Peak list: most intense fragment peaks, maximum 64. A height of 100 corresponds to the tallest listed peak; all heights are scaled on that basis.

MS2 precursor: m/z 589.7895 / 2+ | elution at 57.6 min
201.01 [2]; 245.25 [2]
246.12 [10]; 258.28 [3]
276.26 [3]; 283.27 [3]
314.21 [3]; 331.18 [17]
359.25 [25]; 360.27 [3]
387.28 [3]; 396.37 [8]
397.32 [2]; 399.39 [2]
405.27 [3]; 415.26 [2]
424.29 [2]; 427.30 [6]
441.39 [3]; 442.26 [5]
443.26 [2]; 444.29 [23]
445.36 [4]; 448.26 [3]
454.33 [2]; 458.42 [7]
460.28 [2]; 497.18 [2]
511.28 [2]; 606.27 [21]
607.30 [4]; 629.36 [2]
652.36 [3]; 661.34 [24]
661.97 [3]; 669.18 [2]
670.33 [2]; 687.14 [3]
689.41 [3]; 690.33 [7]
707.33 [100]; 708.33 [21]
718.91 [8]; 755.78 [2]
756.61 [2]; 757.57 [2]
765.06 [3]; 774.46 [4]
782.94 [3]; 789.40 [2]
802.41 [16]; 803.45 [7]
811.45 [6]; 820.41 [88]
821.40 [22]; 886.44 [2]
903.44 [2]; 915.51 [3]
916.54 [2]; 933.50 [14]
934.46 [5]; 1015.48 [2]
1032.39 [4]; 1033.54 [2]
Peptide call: GGMILTNSEEK
Reliability: very strong, 99%
Chemical formula: C48H83N13O19S | Precursor error: -0.4 ppm | Cleavages seen: 7 of 10 | From protein: Serine hydroxymethyltransferase (glyA, Q6MLK1) | Organism: Bdellovibrio bacteriovorus | Stretches of unproven order: G1-M3, N7-S8
Peak assignments: 246.12 is b3; 276.26 is y2; 331.18 is a4; 359.25 is b4; 360.27 is b4 M+1; 387.28 is y3-18; 405.27 is y3; 444.29 is a5; 606.27 is y5; 607.30 is y5 M+1; 670.33 is b7-17; 689.41 is y6-18; 690.33 is y6-17; 707.33 is y6; 708.33 is y6 M+1; 774.46 is b8; 802.41 is y7-18; 820.41 is y7; 821.40 is y7 M+1; 886.44 is b9-17; 903.44 is b9; 915.51 is y8-18; 933.50 is y8; 934.46 is y8 M+1; 1015.48 is b10-17; 1032.39 is b10; 1033.54 is b10 M+1

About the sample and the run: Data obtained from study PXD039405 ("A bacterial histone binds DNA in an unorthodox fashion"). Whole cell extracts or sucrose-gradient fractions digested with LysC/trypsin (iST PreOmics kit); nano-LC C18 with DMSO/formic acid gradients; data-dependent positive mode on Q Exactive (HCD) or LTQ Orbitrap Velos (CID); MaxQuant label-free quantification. Recorded for this sample: organism: Bdellovibrio bacteriovorus; material: cells; extract: sucrose gradient top fraction (soluble cytosolic proteins); method: LTQ Orbitrap Velos, CID, 120 min stepped gradient. Digest: trypsin. Fragmentation type: CID. MS2 resolution: low (0.5 m/z tolerance).